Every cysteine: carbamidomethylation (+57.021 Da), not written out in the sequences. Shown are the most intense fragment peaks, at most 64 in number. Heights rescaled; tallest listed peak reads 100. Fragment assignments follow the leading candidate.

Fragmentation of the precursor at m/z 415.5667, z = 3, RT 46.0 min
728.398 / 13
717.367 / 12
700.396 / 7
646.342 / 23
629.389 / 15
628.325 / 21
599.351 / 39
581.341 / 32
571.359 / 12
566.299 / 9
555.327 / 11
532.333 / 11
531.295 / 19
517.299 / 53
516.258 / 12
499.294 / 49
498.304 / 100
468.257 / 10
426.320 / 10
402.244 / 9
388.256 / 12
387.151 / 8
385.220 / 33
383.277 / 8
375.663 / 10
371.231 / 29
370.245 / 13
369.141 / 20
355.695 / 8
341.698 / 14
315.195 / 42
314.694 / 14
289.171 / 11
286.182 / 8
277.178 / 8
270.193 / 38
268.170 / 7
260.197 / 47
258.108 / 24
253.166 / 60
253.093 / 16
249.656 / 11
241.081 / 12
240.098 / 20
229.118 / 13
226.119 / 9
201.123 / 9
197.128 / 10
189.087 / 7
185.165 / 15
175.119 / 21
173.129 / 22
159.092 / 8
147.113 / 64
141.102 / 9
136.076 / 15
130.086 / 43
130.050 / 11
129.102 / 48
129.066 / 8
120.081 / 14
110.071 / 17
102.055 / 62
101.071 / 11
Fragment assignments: 147.113 is y1 | 260.197 is y2 | 388.256 is y3 | 517.299 is y4 | 646.342 is y5 | 566.299 is y9^2 | 270.193 is b2 | 383.277 is b3 | 498.304 is b4 | 249.656 is b4^2 | 599.351 is b5 | 728.398 is b6 | 129.102 is y1-H2O | 130.086 is y1-NH3 | 370.245 is y3-H2O | 371.231 is y3-NH3 | 628.325 is y5-H2O | 253.166 is b2-NH3 | 581.341 is b5-H2O | 355.695 is b6-H2O^2 | 571.359 is a5 | 700.396 is a6 | 201.123 is LD-CO internal | 229.118 is LD internal | 240.098 is EQ-H2O internal | 258.108 is EQ internal | 369.141 is EEQ-H2O internal | 385.220 is RLD internal | 387.151 is EEQ internal | 101.071 is immonium Q | 102.055 is immonium E
Matches:
- IRLDTEEQLK (99%)
Mods: none
Monoisotopic mass: 1243.6772 Da
Bonds covered: 9 of 9
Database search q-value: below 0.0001
Organism: Homo sapiens
Order not shown by the fragments: none

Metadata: Species listed for the study: Homo sapiens and Mus musculus. Sample details: material: pancreatic islets. Proteins were digested with trypsin. The instrument in this experiment was Q Exactive; ions were fragmented by HCD.